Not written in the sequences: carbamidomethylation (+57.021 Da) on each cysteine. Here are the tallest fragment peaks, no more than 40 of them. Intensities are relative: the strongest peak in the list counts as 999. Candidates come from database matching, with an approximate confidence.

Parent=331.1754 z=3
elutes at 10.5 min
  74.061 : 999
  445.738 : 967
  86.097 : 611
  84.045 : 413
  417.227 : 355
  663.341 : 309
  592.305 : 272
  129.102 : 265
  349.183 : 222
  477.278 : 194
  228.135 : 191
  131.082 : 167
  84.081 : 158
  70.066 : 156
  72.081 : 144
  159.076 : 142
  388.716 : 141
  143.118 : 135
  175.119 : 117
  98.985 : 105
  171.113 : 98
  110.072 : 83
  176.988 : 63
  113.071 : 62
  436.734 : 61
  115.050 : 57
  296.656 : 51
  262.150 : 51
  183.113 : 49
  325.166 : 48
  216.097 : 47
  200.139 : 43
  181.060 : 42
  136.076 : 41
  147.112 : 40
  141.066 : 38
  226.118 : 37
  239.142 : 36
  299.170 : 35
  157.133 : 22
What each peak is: a1 = 74.061, immonium K-NH3 = 84.081, immonium L/I = 86.097, int GG = 115.050, a2 = 131.082, b2-H2O = 141.066, int GL-CO = 143.118, b2 = 159.076, int GL = 171.113, y1 = 175.119, b3 = 216.097, int GGL = 228.135, y4(2+) = 239.142, y2 = 262.150, y5(2+) = 296.656, int GGLA = 299.170, y3 = 349.183, y7(2+) = 388.716, y8(2+) = 417.227, y9-H2O(2+) = 436.734, y9(2+) = 445.738, y4 = 477.278, y5 = 592.305, y6 = 663.341
Candidates:
1. TGGLADKSSR [0.99]
PTMs: none
Chemical formula: C39H70N14O16
Error: -5.1 ppm
Intensity explained: 77%
Cleavages seen: 9 of 9
Protein: Kinesin-like protein KIF11 (KIF11, P52732)
Species: Homo sapiens
Neutral mass: 990.504 Da

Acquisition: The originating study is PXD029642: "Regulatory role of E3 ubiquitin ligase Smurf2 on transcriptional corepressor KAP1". The sample analysed here came from Homo sapiens. The sample: strain: HEK293T; material: cells; genotype: FLAG-KAP1 overexpression. Cleavage enzyme: trypsin. Acquisition: HCD on Q Exactive.